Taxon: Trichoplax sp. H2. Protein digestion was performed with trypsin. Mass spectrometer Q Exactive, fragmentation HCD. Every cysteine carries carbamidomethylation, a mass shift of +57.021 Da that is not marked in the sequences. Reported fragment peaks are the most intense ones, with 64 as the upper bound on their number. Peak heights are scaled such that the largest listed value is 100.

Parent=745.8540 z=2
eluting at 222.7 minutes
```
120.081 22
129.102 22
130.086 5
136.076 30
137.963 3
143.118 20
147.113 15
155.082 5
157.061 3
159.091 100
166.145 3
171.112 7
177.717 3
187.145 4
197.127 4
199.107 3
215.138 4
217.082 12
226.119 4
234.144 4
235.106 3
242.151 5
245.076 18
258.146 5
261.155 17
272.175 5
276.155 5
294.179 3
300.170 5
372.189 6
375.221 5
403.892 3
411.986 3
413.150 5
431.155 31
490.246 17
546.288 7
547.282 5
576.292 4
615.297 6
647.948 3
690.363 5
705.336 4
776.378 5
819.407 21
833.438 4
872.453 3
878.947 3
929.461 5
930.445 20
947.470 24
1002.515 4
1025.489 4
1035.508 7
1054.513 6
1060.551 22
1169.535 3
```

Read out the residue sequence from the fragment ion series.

The 2+ precursor ion, m/z 745.8540, has neutral mass 1489.693 Da.

In the y series, reading runs from the C-terminus and begins at water plus a proton (19.018):
y1 147.113: +128.095 = K
y2 276.155: +129.042 = E
y3 375.221: +99.066 = V
y4 490.246: +115.025 = D
y6 690.363: +200.117 = a gap consistent with L/I + S, or T + V
y7 819.407: +129.044 = E
y8 947.470: +128.063 = Q
y9 1060.551: +113.081 = L/I
What is left from the last y ion to MH+: 430.15 = residues not identified by this step

b series, N-terminal residue first, counted from a proton (1.007):
b2 245.076: +244.069 = a gap consistent with D + E, or M(+15.99) + P
b3 431.155: +186.079 = W

What the steps support is <244.069>WLQE<200.117>DVEK; they leave the rest open. Leu and Ile weigh the same, so both are written L.

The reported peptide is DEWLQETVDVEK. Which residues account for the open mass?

Gap 244.069 -> DE (244.070)
Gap 200.117 -> TV (200.116)
The peptide's calculated mass is 1489.694 Da.

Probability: 0.99
Ion assignments:
129.102 → y1-H2O
130.086 → y1-NH3
147.113 → y1
159.091 → imm. W
217.082 → a2
242.151 → int. LQ
245.076 → b2
258.146 → y2-H2O
272.175 → int. WL-CO
276.155 → y2
300.170 → int. WL
375.221 → y3
431.155 → b3
490.246 → y4
690.363 → y6
819.407 → y7
929.461 → y8-H2O
930.445 → y8-NH3
947.470 → y8
1060.551 → y9